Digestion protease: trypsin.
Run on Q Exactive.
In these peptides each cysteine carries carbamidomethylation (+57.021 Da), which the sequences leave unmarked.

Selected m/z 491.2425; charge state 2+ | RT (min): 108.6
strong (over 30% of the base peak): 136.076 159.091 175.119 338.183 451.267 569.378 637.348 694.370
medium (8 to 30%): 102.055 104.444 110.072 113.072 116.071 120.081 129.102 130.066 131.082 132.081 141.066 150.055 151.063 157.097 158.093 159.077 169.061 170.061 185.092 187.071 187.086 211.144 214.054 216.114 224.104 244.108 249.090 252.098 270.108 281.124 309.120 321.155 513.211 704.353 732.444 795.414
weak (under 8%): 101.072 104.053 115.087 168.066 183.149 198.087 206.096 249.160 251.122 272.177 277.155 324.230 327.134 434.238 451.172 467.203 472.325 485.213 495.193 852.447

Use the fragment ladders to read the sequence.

The neutral mass calculated from the precursor m/z 491.2425 and charge 2+ is 980.470 Da.

For the y series, read from the C-terminus and start from water plus a proton (19.018):
y1 175.119: +156.101 = R
y2 338.183: +163.064 = Y
y3 451.267: +113.084 = L/I
y4 637.348: +186.081 = W
y5 694.370: +57.022 = G
y6 795.414: +101.044 = T
y7 852.447: +57.033 = G
From the final y ion to the full peptide (MH+): 129.03 = E

The assignment is EGTGWLYR, and calculation gives its mass as 980.472 Da. Note that the steps do not separate L from I.

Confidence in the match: 99%
Fragment ions:
175.119  y1
451.267  y3
159.091  W immonium
338.183  y2
694.370  y5
637.348  y4
136.076  Y immonium
169.061  b2-H2O
159.077  a2
321.155  y2-NH3
158.093  y1-NH3
102.055  a1
244.108  internal-GW
270.108  b3-H2O
795.414  y6
216.114  internal-GW-CO
187.071  b2
513.211  b5-H2O
249.160  internal-LY-CO
277.155  internal-LY
327.134  b4-H2O
852.447  y7
434.238  y3-NH3